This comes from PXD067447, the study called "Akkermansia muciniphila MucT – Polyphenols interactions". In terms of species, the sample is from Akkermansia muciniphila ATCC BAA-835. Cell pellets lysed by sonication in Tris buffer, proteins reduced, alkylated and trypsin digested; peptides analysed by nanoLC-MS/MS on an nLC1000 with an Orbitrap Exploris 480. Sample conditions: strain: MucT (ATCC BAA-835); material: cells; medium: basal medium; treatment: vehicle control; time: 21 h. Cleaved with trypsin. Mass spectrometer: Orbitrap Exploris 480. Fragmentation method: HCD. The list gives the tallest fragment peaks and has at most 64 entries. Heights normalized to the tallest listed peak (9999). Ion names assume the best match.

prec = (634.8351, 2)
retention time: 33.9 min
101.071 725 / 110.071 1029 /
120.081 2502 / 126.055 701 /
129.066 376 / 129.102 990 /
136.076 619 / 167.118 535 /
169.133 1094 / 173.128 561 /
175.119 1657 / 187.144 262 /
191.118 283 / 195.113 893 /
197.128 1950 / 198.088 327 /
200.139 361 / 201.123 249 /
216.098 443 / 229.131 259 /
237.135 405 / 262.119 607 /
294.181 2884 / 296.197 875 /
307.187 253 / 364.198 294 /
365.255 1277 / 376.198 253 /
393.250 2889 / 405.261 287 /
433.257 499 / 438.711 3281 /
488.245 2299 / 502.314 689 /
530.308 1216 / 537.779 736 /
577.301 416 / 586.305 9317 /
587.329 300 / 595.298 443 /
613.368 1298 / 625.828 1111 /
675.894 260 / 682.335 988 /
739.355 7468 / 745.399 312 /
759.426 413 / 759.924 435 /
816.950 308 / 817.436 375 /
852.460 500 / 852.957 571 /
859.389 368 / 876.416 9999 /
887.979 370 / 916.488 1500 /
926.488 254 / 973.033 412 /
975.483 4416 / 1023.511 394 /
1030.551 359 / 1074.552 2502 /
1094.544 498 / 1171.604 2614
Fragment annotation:
y1 +R 175.119
y5 595.298
y6 +S 682.335
y7 +G 739.355
y8 +H 876.416
y8^2 438.711
y9 +V 975.483
y9^2 488.245
y10 +V 1074.552
y10^2 537.779
y11 +P 1171.604
y11^2 586.305
b2 +PP 195.113
b3 +V 294.181
b4 +V 393.250
b5 +H 530.308
b6 +G 587.329
b8 +SA 745.399
b10 +MF 1023.511
b11 +A 1094.544
y2-NH3 229.131
y3-NH3 376.198
y8-NH3 859.389
y11-H2O^2 577.301
b8-H2O^2 364.198
a2 167.118
a4 365.255
a5 502.314
parent-H2O^2 625.828
PV-CO internal 169.133
PV internal 197.128
GSA-H2O internal 198.088
GSA internal 216.098
VH internal 237.135
PVV internal 296.197
PVVH internal 433.257
immonium H 110.071
immonium F 120.081
Peptide call: PPVVHGSAMFAR (99%)
Modifications: none; Formula: C57H89N17O14S; Monoisotopic mass: 1267.6496 Da; Mass error: +4.8 ppm; Explained intensity: 84%; Backbone bonds with an ion: 10 of 11; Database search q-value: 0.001; Protein's organism: Akkermansia muciniphila; Specificity: one end was not made by the enzyme